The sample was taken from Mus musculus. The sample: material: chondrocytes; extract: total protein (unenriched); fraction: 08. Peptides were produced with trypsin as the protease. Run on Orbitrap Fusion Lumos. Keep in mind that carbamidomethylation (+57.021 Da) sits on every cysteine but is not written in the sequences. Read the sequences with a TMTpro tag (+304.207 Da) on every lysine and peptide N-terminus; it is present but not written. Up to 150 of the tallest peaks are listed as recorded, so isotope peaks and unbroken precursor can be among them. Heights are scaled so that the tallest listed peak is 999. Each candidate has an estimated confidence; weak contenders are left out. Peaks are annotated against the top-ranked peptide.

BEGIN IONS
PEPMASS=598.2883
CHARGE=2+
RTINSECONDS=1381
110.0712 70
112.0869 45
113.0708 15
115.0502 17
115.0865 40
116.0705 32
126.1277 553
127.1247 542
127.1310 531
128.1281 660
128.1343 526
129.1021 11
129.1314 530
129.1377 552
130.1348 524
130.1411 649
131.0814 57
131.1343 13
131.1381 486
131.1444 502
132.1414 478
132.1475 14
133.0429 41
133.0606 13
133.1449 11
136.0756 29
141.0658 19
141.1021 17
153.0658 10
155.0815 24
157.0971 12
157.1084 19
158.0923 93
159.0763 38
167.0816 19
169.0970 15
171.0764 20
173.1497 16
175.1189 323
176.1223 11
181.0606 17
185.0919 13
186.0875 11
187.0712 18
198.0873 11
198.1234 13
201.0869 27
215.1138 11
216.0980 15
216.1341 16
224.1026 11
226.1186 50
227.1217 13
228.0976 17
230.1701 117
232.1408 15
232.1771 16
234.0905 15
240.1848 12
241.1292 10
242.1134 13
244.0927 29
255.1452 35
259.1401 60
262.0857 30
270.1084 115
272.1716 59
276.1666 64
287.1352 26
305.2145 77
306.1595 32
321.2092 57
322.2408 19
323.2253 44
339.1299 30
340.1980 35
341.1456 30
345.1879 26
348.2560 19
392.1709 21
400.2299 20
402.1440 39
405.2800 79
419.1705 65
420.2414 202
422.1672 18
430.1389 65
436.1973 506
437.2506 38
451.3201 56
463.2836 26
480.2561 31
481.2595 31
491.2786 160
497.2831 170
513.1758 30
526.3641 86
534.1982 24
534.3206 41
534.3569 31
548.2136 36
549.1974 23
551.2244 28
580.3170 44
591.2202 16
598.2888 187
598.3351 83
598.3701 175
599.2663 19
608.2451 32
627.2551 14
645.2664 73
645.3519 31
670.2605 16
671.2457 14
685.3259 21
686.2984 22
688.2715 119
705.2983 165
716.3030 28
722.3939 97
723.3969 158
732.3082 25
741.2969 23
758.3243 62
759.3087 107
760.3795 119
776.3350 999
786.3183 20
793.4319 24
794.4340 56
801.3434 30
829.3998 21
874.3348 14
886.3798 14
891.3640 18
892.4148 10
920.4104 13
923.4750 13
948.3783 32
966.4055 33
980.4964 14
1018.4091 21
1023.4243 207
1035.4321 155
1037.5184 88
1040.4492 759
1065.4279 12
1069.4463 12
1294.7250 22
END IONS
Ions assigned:
y(1) +R	175.1189
y(2) +T	276.1666
y(3) +C	436.1973
y(4) +D	551.2244
y(5) +G	608.2451
y(6) +P	705.2983
y(7) +A	776.3350
b(1) +D	420.2414
b(2) +A	491.2786
b(4) +PG	645.3519
b(5) +D	760.3795
b(6) +C	920.4104
y(1)-H2O	157.1084
y(1)-NH3	158.0923
y(2)-NH3	259.1401
y(3)-NH3	419.1705
y(4)-NH3	534.1982
y(5)-NH3	591.2202
y(6)-NH3	688.2715
y(7)-H2O	758.3243
y(7)-NH3	759.3087
a(2)	463.2836
a(6)	892.4148
prec++	598.2888
internal AP-CO	141.1021
internal PG	155.0815
internal AP	169.0970
internal APG	226.1186
internal CT-CO	234.0905
internal CT	262.0857
internal PGD	270.1084
internal APGD	341.1456
internal PGDC	430.1389
imm(R-NH3)	112.0869
imm(C(cam))	133.0429
whole tag	305.2145
reporter ion	126.1277
reporter ion	127.1247
reporter ion	127.1310
reporter ion	128.1281
reporter ion	128.1343
reporter ion	129.1314
reporter ion	129.1377
reporter ion	130.1348
reporter ion	130.1411
reporter ion	131.1343
reporter ion	131.1381
reporter ion	131.1444
reporter ion	132.1414
reporter ion	132.1475
reporter ion	133.1449
y(1) 13C	176.1223
internal APG 13C	227.1217
Putative peptide: DAPGDCTR - 0.99
Modifications: only the fixed ones; Calculated mass: 1194.5624 Da; Bond coverage: 7 of 7; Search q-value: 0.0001; From protein: Ras and Rab interactor 2 (Rin2, Q9D684); Residues: 411-418; Organism: Mus musculus